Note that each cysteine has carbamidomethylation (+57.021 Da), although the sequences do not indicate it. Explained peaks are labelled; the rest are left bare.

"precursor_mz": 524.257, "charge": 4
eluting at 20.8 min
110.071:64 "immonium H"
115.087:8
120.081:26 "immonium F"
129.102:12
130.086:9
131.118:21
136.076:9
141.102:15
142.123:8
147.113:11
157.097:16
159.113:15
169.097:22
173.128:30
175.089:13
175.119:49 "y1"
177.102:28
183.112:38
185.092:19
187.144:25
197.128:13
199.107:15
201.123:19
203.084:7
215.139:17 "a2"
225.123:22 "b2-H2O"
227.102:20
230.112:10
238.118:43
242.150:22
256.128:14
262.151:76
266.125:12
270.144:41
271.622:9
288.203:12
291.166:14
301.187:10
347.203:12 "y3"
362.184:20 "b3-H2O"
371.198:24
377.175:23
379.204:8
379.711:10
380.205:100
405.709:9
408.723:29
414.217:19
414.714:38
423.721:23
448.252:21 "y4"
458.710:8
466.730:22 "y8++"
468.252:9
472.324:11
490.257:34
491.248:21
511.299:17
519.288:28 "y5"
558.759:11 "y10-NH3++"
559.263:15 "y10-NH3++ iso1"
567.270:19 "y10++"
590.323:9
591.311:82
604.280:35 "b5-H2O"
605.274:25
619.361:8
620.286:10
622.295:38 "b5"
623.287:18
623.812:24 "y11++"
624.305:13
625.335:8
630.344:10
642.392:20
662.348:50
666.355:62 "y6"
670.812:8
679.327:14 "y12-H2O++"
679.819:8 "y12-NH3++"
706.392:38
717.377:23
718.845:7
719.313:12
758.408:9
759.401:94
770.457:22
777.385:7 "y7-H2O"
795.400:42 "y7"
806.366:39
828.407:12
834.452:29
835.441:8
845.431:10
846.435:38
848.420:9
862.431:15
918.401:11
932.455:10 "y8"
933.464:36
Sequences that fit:
  ELHQNPELSNHEFATTAR 99%
Mods: none | Calculated mass: 2092.9926 Da | Cleavages seen: 10 of 17

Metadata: The sample was digested using trypsin. Spectra from Q Exactive, fragmentation method HCD.